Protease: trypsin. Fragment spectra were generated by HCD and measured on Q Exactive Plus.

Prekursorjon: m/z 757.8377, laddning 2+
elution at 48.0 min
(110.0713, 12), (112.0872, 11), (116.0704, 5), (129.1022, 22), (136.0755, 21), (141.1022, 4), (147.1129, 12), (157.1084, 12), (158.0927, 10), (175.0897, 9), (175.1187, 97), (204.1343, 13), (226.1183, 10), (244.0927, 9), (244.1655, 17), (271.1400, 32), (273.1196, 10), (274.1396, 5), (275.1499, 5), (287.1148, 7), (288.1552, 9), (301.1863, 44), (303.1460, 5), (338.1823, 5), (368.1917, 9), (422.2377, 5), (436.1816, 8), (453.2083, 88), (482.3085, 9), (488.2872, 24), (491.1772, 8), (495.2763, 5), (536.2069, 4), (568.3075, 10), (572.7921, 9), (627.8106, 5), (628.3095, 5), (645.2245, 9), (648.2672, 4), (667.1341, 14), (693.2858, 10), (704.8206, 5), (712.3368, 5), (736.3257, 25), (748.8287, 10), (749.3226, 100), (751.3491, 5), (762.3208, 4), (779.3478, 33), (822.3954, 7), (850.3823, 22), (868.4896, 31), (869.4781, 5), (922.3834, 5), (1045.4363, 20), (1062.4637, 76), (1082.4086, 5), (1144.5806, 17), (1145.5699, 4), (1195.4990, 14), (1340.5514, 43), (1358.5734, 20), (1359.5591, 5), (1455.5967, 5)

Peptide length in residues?
A total of 12 residues.

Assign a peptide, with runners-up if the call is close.
RYIC[Carbamidomethyl]GEAPDYDR
How sure: 0.99
Could also be: n/a

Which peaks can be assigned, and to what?
R-NH3 immonium	112.0872
Y immonium	136.0755
y1-H2O	157.1084
y1-NH3	158.0927
y1	175.1187
y2-NH3	273.1196
b2-NH3	303.1460
y3-NH3	436.1816
y3	453.2083
int PDYD	491.1772
y5-NH3	648.2672
y6	736.3257
p-H2O(2+)	748.8287
p-NH3(2+)	749.3226
a6	751.3491
b6-NH3	762.3208
b6	779.3478
a7	822.3954
b7	850.3823
y8	922.3834
b9-NH3	1045.4363
b9	1062.4637
y9	1082.4086
y10	1195.4990
b11	1340.5514
y11	1358.5734

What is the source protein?
Glutathione S-transferase Mu 5 (Gstm5, P48774), residues 35 to 46.

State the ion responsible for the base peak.
You are looking at p-NH3(2+) at m/z 749.3226, which corresponds to the whole peptide after loss of ammonia.

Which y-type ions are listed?
y1, y3, y6, y8, y9, y10 and y11.

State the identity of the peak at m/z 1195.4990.
The annotation at m/z 1195.4990 is y10, which stands for the last 10 residues (ICGEAPDYDR), charge 1+.